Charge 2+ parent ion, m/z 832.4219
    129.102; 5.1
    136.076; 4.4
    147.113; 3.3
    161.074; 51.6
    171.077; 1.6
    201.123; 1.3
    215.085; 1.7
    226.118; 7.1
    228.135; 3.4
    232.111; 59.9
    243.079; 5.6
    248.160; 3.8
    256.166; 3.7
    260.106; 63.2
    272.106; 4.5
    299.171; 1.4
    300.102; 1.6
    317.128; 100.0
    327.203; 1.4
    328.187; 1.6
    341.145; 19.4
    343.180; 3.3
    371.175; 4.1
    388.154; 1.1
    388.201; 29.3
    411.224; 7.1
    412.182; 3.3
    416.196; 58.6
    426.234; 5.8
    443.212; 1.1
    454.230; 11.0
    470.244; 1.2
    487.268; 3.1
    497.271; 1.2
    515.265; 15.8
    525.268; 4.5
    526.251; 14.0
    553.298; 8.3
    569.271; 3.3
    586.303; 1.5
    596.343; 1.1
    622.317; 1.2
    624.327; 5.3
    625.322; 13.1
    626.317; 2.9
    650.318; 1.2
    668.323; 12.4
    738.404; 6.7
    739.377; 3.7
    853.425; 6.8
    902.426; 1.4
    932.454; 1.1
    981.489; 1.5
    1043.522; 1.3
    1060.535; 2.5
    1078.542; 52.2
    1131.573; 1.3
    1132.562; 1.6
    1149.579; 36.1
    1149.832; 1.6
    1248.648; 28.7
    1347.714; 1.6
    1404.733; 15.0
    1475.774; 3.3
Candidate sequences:
#1 (+57.02)-MAGVVAPQDIVDYTK 65%
#2 M(+57.02)AGVVAPQDIVDYTK 20%
Observed mass: 1662.829 Da
Matched peaks, taking the likeliest candidate:
y1-H2O: 129.102
imm. Y: 136.076
y1: 147.113
a1: 161.074
int(PQ): 226.118
int(AGV): 228.135
a2: 232.111
y2: 248.160
int(GVV): 256.166
b2: 260.106
b3: 317.128
int(AGVV): 327.203
int(DIV): 328.187
int(PQD): 341.145
a4: 388.201
y3: 411.224
int(APQD): 412.182
b4: 416.196
int(DIVD): 443.212
int(PQDI): 454.230
a5: 487.268
b5: 515.265
y4: 526.251
int(PQDIV): 553.298
b6: 586.303
y5: 625.322
int(PQDIVD): 668.323
y6: 738.404
y7: 853.425
y8: 981.489
y9-H2O: 1060.535
y9: 1078.542
y10-H2O: 1131.573
y10-NH3: 1132.562
y10: 1149.579
y11: 1248.648
y12: 1347.714
y13: 1404.733
y14: 1475.774

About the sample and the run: Experimental condition: organism: Helicobacter pylori. enzyme=trypsin.